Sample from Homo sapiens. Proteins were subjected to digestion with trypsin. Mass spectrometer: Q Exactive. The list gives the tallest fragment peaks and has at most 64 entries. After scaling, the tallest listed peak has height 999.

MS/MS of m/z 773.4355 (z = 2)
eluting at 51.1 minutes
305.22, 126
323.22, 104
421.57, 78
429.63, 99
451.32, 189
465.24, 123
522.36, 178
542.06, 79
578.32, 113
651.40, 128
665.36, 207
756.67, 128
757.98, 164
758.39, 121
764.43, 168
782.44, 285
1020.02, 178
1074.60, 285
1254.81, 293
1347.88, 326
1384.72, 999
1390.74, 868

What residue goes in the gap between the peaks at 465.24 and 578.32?
The residue mass of leucine or isoleucine (L/I) is 113.08, which matches the gap of 113.08.

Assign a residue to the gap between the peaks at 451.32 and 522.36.
The distance between the peaks is 71.04, which fits the residue mass of alanine (A), 71.04.

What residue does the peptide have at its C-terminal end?
It is lysine (K).

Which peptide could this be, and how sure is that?
(tmtpro)-C(cam)LSVMEAK(tmtpro) (99%)

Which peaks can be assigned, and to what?
y(4) = 782.44 | b(3) = 665.36 | y(1) = 451.32 | y(2) = 522.36 | b(4) = 764.43 | y(3) = 651.40 | b(1) = 465.24 | b(2) = 578.32

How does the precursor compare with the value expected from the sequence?
By calculation the m/z is 773.4349, which means an error of +0.8 ppm.

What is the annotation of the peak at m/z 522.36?
m/z 522.36: y(2), the last 2 residues (AK), charge 1+.

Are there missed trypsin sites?
Zero missed sites.

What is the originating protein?
Alanine--tRNA ligase, cytoplasmic (AARS1, P49588), residues 773 to 780.